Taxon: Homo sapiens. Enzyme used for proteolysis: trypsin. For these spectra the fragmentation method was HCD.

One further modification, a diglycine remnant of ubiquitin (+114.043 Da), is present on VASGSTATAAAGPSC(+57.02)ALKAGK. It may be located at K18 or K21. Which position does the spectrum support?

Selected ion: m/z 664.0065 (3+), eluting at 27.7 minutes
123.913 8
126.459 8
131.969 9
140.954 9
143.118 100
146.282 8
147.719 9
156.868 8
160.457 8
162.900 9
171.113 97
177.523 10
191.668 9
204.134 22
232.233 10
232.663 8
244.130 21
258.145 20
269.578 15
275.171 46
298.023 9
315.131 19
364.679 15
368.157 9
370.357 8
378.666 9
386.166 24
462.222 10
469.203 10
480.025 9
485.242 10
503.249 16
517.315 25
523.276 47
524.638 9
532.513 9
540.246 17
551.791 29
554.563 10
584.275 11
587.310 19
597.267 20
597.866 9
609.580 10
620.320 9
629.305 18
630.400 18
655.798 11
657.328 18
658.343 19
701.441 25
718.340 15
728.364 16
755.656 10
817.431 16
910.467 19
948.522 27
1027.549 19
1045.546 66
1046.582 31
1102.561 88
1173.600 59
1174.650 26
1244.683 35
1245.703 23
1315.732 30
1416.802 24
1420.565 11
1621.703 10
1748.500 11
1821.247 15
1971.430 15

The ion evidence from y2+ at 204.134 and y3+ at 275.171 matches a modified K18 and not a modification on K21. The modification is located at K18, i.e. VASGSTATAAAGPSC(+57.02)ALK(+114.04)AGK.

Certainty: near certain
Peak assignments:
143.118  a2+
171.113  b2+
204.134  y2+
244.130  internal ATA
258.145  b3+
275.171  y3+
485.242  b6-H2O+
503.249  b6+
517.315  y4+
523.276  y9++
551.791  y10++
587.310  y11++
630.400  y5+
657.328  b8-H2O+
658.343  y13++
701.441  y6+
728.364  b9-H2O+
817.431  b10+
910.467  y19++
948.522  y8+
1027.549  y9-H2O+
1045.546  y9+
1102.561  y10+
1173.600  y11+
1244.683  y12+
1245.703  y12+ isotope
1315.732  y13+